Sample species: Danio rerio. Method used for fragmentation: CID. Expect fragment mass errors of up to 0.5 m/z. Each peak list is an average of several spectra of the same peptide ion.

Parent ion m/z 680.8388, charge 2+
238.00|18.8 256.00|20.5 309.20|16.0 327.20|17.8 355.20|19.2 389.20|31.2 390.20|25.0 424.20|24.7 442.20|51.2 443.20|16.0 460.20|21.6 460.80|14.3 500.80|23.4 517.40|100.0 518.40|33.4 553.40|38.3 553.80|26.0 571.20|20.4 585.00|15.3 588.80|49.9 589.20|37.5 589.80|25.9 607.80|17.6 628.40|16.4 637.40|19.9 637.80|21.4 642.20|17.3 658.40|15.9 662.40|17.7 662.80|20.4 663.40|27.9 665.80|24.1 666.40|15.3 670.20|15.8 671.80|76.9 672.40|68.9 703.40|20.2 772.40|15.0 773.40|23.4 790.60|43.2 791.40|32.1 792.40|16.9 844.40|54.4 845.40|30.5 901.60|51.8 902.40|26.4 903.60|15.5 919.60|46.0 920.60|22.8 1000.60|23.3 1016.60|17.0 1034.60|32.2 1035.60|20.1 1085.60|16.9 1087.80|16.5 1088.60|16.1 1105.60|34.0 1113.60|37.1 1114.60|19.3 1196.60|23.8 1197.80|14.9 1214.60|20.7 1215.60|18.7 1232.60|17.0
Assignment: SPAADESADRITK - 99%
Formula: C55H93N17O23
Monoisotopic mass: 1359.6630 Da
Intensity explained: 56%
Bond coverage: 11 of 12
Peak identities: b4-18 at 309.20, b4 at 327.20, b5-18 at 424.20, b5 at 442.20, b5 13C at 443.20, b10^2+ at 500.80, y4 at 517.40, y4 13C at 518.40, y10^2+ at 553.40, b6 at 571.20, y11^2+ at 588.80, y12^2+ at 637.40, b7 at 658.40, precursor-18^2+ at 671.80, y6 at 703.40, y7 at 790.60, b9 at 844.40, b9 13C at 845.40, y8 at 919.60, y8 13C at 920.60, b10 at 1000.60, y9-18 at 1016.60, y9 at 1034.60, y9 13C at 1035.60, a11 at 1085.60, y10 at 1105.60, b11 at 1113.60, b11 13C at 1114.60, b12-18 at 1196.60, b12 at 1214.60, b12 13C at 1215.60